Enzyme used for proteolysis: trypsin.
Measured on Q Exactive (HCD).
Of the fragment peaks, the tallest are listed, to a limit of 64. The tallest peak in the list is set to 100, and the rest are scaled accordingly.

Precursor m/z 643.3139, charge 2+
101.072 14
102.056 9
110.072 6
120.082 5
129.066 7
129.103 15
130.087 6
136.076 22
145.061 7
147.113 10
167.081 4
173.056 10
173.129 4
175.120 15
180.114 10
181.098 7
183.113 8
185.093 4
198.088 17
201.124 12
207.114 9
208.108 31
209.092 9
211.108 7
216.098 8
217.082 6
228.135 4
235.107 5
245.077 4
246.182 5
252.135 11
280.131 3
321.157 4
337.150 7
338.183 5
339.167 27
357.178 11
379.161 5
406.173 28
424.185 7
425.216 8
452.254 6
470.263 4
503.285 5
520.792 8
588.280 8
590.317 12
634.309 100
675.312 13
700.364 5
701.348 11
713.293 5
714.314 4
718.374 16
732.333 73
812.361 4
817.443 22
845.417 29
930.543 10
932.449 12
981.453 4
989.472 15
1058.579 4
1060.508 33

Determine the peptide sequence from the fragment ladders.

From precursor m/z 643.3139 and charge 2+, the neutral mass comes to 1284.613 Da.

For the y series, read from the C-terminus and start from water plus a proton (19.018):
y1 175.120: +156.102 = R
y2 338.183: +163.063 = Y
y3 425.216: +87.033 = S
y4 588.280: +163.064 = Y
y5 675.312: +87.032 = S
y6 732.333: +57.021 = G
y7 845.417: +113.084 = L/I
y8 932.449: +87.032 = S
y9 989.472: +57.023 = G
y10 1060.508: +71.036 = A
Gap from the last y ion to MH+: 225.11 = a gap (could be P + Q, in either order)

From these steps alone: <225.11>AGSLGSYSYR. Mass does not tell L from I, so L stands for either.

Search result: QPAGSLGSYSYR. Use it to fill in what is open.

225.11: QP, 225.111 by calculation
Peptide mass: 1284.610 Da (calculated).

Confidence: near certain, 99%
Annotation: a1 at 101.072; AG internal at 129.066; Y immonium at 136.076; GS internal at 145.061; SL-CO internal at 173.129; y1 at 175.120; SL-H2O internal at 183.113; AGS-H2O internal at 198.088; SL internal at 201.124; b2-H2O at 208.108; b2-NH3 at 209.092; AGS internal at 216.098; b3-NH3 at 280.131; y2-NH3 at 321.157; b4-NH3 at 337.150; y2 at 338.183; b5-NH3 at 424.185; y3 at 425.216; y4 at 588.280; parent-H2O(2+) at 634.309; y5 at 675.312; y6 at 732.333; y7 at 845.417; y8 at 932.449; y9 at 989.472; y10 at 1060.508